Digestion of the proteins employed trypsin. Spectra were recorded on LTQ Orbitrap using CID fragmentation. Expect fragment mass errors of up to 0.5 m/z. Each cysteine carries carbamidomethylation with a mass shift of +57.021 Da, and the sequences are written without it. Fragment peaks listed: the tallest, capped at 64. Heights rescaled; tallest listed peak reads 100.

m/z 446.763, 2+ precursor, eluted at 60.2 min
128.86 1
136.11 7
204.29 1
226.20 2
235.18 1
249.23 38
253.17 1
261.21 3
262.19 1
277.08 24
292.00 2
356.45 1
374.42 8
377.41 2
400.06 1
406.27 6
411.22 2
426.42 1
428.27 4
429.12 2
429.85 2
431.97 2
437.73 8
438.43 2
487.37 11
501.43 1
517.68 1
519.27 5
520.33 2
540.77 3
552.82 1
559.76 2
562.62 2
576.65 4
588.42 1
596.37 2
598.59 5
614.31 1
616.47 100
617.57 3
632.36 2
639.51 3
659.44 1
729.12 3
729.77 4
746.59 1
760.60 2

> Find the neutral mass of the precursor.
891.511 Da. Working: subtract the proton mass 1.00728 from the m/z, then multiply by 2.

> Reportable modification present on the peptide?
No.

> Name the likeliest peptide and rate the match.
YLELLNK - very strong

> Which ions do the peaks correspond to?
249.23 -> a2+; 261.21 -> y2+; 277.08 -> b2+; 374.42 -> y3+; 406.27 -> b3+; 437.73 -> precursor-H2O++; 487.37 -> y4+; 519.27 -> b4+; 520.33 -> b4+ 13C; 616.47 -> y5+; 617.57 -> y5+ 13C; 632.36 -> b5+